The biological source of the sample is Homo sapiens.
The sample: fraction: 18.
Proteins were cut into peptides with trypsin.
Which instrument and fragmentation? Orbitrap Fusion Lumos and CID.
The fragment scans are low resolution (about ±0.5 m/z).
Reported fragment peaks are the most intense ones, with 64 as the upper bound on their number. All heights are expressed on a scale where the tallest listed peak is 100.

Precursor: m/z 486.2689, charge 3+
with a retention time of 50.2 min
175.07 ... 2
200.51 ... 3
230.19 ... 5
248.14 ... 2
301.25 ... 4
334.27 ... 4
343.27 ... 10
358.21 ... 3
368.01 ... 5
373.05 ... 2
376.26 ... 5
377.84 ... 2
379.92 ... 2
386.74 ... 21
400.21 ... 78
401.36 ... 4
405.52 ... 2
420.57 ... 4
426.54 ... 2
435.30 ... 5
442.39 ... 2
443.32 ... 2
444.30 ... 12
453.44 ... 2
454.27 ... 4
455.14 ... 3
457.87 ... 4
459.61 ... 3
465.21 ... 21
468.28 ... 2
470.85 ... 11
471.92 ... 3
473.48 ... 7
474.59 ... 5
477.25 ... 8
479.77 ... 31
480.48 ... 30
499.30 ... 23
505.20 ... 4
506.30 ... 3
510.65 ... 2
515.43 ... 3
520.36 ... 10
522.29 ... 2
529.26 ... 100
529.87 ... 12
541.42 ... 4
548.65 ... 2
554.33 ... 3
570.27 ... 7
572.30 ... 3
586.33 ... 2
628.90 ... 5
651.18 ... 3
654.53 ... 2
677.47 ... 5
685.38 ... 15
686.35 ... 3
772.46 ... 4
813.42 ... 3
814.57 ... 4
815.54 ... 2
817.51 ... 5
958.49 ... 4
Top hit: (+229.16)-APSSLSDAVPQR
Probability: 99%
Lower-ranked matches: nothing close
Explained intensity: 66% | Bonds covered: 7 of 11 | From protein: SURP and G-patch domain-containing protein 2 (SUGP2, Q8IX01) | Protein positions: 570-581 | Protein's organism: Homo sapiens
Interpreted peaks:
175.07	y1+
301.25	b1+
343.27	y6++
386.74	y7++ or b6++
400.21	y3+
401.36	y3+ 13C
444.30	b7++
470.85	b8-H2O++
479.77	b8++
480.48	precursor-H2O+++
499.30	y4+
520.36	b9-H2O++
529.26	b9++
554.33	b4-H2O+
572.30	b4+
685.38	y6+ or b5+
958.49	b8+